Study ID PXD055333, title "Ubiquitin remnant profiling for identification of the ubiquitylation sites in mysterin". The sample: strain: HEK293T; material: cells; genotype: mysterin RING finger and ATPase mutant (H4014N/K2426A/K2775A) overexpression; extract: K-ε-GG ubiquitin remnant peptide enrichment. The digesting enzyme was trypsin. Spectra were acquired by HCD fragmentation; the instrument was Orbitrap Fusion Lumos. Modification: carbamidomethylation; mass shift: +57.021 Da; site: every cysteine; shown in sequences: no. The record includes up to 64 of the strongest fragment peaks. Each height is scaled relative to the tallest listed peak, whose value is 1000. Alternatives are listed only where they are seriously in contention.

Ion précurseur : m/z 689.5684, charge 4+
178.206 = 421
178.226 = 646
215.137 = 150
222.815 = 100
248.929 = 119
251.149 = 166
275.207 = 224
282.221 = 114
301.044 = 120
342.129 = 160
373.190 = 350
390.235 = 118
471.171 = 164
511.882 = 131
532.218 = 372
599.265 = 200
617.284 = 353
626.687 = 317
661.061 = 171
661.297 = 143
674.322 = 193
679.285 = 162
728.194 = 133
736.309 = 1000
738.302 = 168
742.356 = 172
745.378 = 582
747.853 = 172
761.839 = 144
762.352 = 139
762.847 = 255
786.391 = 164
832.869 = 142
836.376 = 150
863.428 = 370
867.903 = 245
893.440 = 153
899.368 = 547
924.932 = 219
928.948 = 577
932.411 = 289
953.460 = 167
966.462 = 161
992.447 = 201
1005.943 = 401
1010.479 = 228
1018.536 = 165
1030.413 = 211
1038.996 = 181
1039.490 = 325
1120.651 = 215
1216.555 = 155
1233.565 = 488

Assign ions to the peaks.
251.149: int(LH), 275.207: y2, 342.129: int(PED), 373.190: y6^2+, 390.235: y3, 471.171: int(PEED), 532.218: b4, 599.265: int(PEEDK), 617.284: y10^2+, 679.285: b5, 736.309: b6, 742.356: y12^2+, 745.378: y6, 761.839: b11^2+, 863.428: y13^2+, 899.368: b7, 928.948: y14^2+, 932.411: b14^2+, 1005.943: b15^2+, 1010.479: y15^2+, 1030.413: b8, 1038.996: y16^2+, 1039.490: y16^2+ 13C, 1233.565: y10

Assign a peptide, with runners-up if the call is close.
DREMFGYMK(+114.04)LHPEDFPEEDKK
Confidence in the match: 99%
Lower-ranked matches: nothing close